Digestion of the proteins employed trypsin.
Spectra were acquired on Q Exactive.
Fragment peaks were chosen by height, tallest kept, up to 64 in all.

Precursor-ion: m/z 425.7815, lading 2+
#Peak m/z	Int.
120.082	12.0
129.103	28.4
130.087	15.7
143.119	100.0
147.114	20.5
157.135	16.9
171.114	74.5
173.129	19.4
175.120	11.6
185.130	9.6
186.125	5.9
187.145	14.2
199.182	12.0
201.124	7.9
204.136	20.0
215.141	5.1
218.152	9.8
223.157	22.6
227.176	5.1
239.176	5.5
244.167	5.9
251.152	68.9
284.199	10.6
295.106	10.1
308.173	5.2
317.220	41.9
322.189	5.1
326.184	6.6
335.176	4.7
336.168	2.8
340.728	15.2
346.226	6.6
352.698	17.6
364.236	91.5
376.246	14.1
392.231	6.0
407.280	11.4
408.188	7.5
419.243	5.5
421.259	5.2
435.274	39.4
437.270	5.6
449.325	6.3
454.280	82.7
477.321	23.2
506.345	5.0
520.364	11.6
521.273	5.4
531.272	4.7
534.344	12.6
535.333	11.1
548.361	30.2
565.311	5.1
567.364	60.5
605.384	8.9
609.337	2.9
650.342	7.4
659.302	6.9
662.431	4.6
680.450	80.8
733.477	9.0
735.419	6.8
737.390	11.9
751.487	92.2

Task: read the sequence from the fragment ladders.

The precursor at m/z 425.7815 with charge 2+ has a neutral mass of 849.548 Da.

y series read C-terminus first; origin at water plus a proton (19.018):
y1 147.114: +128.096 = K
y2 204.136: +57.022 = G
y3 317.220: +113.084 = L/I
y4 454.280: +137.060 = H
y5 567.364: +113.084 = L/I
y6 680.450: +113.086 = L/I
y7 751.487: +71.037 = A
The last y ion falls 99.07 short of MH+, which corresponds to V

b-ion ladder, read starting at the N-terminus, from a single proton (1.007):
b2 171.114: +170.107 = a gap that may be A + V, or G + L/I (this step gives no order)
b3 284.199: +113.085 = L/I
b5 534.344: +250.145 = a gap that may be H + L/I (this step gives no order)
Remaining mass between the last b ion and MH+ - H2O: 298.20 = a gap (residues unknown)

VALLHLGK, calculated mass 849.544 Da, is the peptide that was matched. The steps do not tell L from I, so the letters chosen there are not shown by the ladders.

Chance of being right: 0.99
Peak labels:
m/z 129.103: y1-H2O
m/z 130.087: y1-NH3
m/z 143.119: a2
m/z 147.114: y1
m/z 157.135: int AL-CO
m/z 171.114: b2
m/z 185.130: int AL
m/z 186.125: y2-H2O
m/z 199.182: int LL-CO
m/z 204.136: y2
m/z 223.157: int LH-CO
m/z 227.176: int LL
m/z 251.152: int LH
m/z 284.199: b3
m/z 308.173: int HLG
m/z 317.220: y3
m/z 340.728: y6++
m/z 364.236: int LLH
m/z 376.246: y7++
m/z 421.259: int LHLG
m/z 435.274: int ALLH
m/z 454.280: y4
m/z 477.321: int LLHL
m/z 506.345: a5
m/z 534.344: b5
m/z 567.364: y5
m/z 680.450: y6
m/z 751.487: y7